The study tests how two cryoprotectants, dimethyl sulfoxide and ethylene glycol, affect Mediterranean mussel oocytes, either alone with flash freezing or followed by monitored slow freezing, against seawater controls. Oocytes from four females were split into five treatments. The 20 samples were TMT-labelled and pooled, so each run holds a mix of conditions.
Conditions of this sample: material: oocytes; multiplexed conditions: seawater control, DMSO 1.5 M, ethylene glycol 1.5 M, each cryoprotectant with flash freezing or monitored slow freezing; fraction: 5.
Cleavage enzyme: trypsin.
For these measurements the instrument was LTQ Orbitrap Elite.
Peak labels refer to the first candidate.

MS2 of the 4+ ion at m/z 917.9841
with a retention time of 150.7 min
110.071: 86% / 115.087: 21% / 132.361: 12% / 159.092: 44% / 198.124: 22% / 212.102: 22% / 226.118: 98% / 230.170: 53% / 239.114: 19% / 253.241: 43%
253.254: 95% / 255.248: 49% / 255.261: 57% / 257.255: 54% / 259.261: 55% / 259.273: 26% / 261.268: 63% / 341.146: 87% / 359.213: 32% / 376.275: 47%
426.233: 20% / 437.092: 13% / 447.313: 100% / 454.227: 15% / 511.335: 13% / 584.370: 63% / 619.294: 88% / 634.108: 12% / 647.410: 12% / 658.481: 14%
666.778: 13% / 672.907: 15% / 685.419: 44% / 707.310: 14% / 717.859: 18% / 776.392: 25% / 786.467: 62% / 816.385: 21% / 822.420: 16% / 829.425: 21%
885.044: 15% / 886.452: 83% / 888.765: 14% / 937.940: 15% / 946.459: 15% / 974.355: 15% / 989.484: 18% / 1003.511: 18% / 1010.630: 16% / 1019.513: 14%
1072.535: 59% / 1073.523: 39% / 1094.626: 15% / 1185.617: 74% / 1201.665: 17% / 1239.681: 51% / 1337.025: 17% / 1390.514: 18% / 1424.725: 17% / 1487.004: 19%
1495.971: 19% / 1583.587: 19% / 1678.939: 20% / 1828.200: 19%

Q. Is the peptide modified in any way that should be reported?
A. Affirmative: a TMT 6/10/11-plex tag on the N-terminus and a TMT 6/10/11-plex tag on K28.

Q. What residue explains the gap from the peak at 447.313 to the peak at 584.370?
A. Gap 137.057: histidine (H), residue mass 137.059.

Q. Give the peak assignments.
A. 376.275 = y1 | 447.313 = y2 | 584.370 = y3 | 685.419 = y4 | 786.467 = y5 | 1239.681 = y9 | 359.213 = b1 | 619.294 = b3 | 829.425 = b5 | 886.452 = b6 | 1072.535 = b7 | 1185.617 = b8 | 776.392 = b11^2+ | 946.459 = b14^2+ | 937.940 = b14-NH3^2+ | 198.124 = int(QP-CO) | 212.102 = int(PN) | 226.118 = int(QP) | 239.114 = int(HT) | 341.146 = int(PNE) | 426.233 = int(PQLS) | 454.227 = int(PNEL) | 110.071 = Imm-H | 159.092 = Imm-W | 230.170 = tag ion

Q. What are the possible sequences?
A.
  [+229.1629]-EMEPLGWIHTQPNELPQLSPQDITTHAK[+229.1629] - almost certain

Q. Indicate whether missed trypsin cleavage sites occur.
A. No missed cleavages.